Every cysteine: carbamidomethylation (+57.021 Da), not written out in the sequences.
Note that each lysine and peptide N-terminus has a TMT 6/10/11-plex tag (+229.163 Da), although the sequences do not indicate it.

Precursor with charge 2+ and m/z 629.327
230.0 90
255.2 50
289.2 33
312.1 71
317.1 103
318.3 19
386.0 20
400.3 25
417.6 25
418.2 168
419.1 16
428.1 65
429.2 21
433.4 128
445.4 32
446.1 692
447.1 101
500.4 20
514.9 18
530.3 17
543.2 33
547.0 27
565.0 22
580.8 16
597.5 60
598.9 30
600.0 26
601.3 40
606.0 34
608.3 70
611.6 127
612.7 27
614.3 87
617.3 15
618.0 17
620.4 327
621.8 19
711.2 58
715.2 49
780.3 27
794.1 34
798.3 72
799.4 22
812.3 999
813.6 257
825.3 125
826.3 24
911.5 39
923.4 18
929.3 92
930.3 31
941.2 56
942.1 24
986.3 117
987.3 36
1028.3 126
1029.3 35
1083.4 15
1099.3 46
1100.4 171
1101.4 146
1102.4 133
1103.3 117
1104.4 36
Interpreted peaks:
ion	m/z
y3-NH3	312.1
b1	317.1
a2	418.2
b2-H2O	428.1
b2-H2O M+1	429.2
b2	446.1
b2 M+1	447.1
b3	543.2
y5	547.0
parent-H2O²⁺	620.4
b5	711.2
y7	715.2
b6-H2O	780.3
b6	798.3
b6 M+1	799.4
y8	812.3
b7	929.3
b7 M+1	930.3
b8	986.3
b8 M+1	987.3
b9	1083.4
Call: SEPPASMGPR, probability 99%
Modifications: only the fixed ones
Calculated monoisotopic mass: 1256.6386 Da
Backbone bonds with an ion: 8 of 9
Residues the ladder does not order: P4-A5

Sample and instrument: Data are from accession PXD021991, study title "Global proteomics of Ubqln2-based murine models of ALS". Species listed for the study: Homo sapiens and Mus musculus. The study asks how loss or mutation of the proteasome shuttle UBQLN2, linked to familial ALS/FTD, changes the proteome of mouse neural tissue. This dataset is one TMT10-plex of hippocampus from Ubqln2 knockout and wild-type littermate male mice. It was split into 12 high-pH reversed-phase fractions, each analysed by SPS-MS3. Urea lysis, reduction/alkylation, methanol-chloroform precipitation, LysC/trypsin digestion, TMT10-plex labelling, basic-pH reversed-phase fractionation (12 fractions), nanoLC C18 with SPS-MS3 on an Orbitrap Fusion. Proteolysis was carried out with trypsin. The peptide ions were fragmented by CID. Low-resolution MS/MS; allow 0.5 m/z on fragment masses.